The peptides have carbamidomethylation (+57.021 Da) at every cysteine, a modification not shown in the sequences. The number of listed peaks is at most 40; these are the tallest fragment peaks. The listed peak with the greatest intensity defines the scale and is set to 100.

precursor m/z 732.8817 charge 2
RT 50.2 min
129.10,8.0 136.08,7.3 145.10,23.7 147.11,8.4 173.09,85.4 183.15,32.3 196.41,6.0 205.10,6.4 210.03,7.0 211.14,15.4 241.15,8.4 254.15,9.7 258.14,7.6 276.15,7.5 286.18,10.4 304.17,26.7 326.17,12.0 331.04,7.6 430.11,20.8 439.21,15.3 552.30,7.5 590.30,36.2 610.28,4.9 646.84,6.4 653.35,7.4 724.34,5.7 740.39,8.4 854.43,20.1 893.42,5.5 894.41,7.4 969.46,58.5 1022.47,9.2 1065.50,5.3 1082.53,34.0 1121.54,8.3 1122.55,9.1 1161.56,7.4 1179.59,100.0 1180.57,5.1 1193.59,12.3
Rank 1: TALPLDNSTLYEK - 99%
Modified residues: none
Formula: C65H105N15O23
Precursor mass error: -1.3 ppm
Explained intensity: 76%
Cleavages seen: 11 of 12
Protein match: DUF1295-domain-containing protein (SMACR_05606, A0A8S8ZQE6)
Residues: 24-36
Taxon: Sordaria macrospora
Order not fixed by the main ion series: T1-A2
Annotation:
147.11	y1
276.15	y2
439.21	y3
552.30	y4
653.35	y5
740.39	y6
854.43	y7
969.46	y8
1082.53	y9
1179.59	y10
590.30	y10++
646.84	y11++
173.09	b2
286.18	b3
129.10	y1-H2O
258.14	y2-H2O
1065.50	y9-NH3
145.10	a2
183.15	internal-LP-CO
211.14	internal-LP
326.17	internal-PLD
136.08	Imm-Y

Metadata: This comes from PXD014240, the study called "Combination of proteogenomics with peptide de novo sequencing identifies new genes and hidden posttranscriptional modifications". The origin of the sample is Sordaria macrospora. The protein sample was treated with trypsin for digestion.